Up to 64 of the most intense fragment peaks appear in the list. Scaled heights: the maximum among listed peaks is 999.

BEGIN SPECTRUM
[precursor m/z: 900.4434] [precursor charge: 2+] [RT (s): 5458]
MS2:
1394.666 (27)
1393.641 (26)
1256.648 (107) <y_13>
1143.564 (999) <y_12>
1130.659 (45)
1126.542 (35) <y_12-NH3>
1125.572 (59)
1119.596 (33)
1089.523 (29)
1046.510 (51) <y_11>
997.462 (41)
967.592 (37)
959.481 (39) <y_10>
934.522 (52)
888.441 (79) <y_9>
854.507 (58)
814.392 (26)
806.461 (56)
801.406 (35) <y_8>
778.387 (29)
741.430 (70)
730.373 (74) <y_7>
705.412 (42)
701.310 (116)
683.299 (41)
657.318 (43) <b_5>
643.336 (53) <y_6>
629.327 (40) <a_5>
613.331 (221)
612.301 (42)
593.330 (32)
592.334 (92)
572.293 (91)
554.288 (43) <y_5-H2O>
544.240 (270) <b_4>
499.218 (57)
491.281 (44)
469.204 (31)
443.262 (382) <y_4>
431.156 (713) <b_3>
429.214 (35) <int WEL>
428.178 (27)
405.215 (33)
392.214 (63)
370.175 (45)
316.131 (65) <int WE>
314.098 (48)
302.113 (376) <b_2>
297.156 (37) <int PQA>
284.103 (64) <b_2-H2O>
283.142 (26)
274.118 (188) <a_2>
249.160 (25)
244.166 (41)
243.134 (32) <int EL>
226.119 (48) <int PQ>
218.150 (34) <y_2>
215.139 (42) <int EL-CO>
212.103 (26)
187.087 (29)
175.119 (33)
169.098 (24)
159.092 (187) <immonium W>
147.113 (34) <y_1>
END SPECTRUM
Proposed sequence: DWELLPSASASAEPQAK
Posterior probability: 99%
Other candidates: none close
Formula: C79H122N20O28 | Calculated mass: 1798.8737 Da | Error: -0.8 ppm | Explained intensity: 69% | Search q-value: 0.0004 | Stretches of unproven order: D1-W2, A12-E13, P14-Q15

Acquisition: Derived from Rattus norvegicus. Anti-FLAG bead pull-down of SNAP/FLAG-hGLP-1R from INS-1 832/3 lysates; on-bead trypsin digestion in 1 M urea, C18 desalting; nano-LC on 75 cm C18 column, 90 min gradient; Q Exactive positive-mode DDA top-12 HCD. Digestion protease: trypsin. The peptide ions were fragmented by HCD; the mass spectrometer was Q Exactive.